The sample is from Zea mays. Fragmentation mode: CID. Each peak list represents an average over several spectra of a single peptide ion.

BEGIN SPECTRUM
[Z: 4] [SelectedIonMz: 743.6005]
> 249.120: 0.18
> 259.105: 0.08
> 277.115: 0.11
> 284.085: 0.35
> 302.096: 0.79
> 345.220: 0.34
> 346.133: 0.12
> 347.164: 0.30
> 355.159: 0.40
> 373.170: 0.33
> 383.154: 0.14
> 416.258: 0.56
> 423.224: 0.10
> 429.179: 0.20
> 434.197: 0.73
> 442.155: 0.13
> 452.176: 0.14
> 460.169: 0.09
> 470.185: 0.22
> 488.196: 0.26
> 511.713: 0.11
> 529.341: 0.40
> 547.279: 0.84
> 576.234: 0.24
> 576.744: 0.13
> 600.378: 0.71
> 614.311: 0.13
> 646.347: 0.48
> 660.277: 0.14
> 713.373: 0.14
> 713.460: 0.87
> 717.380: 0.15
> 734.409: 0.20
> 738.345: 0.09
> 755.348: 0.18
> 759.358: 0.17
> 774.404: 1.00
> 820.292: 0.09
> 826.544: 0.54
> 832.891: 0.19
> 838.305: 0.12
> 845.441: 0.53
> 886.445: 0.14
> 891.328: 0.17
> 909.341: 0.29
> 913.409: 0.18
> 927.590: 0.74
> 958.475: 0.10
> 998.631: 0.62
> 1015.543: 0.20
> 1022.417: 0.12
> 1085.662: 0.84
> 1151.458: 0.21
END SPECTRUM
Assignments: 249.120 a_2, 259.105 b_2-H2O, 277.115 b_2, 346.133 b_3-H2O, 347.164 y_3, 373.170 internal ISGD, 423.224 y_9(2+), 434.197 y_4, 547.279 y_5, 646.347 y_6, 717.380 y_7, 774.404 y_8, 820.292 b_7-H2O, 838.305 b_7, 845.441 y_9, 891.328 b_8-H2O, 909.341 b_8, 1015.543 y_11, 1022.417 b_9, 1151.458 b_10
Assignment: EFSTEDEAIELANDTQYGLAGAVISGDR (fairly confident)
Modifications: none
Calculated monoisotopic mass: 2970.3731 Da
Residues whose order the peaks leave open: E1-F2, S3-E7, L11-Y17, G18-L19, G26-R28